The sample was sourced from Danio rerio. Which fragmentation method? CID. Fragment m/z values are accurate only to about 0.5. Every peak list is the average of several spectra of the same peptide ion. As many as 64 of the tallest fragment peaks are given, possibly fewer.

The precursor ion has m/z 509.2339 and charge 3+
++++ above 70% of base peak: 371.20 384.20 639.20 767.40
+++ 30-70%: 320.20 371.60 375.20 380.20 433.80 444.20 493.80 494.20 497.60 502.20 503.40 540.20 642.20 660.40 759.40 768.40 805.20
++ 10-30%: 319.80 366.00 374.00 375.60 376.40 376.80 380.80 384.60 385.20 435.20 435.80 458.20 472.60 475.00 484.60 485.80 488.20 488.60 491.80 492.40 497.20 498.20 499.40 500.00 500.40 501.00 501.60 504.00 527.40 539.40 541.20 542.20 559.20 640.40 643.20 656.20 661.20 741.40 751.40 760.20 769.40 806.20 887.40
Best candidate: VDQDTTVQVDM[Oxidation]MK, low; else VDQDTTVQVDMM[Oxidation]K, very low
Positional isomers that this scan does not fully resolve.
Ions assigned for the leading candidate: y4 540.20; y5 639.20; y6 767.40; y6 2+ 384.20; y7 2+ 433.80; b4 458.20; b5 559.20; b6 660.40; b7 759.40; b7 2+ 380.20; b8 887.40; b8 2+ 444.20; b9 2+ 494.20; precursor-H2O 3+ 503.40; y4 M+1 541.20; y6 M+1 768.40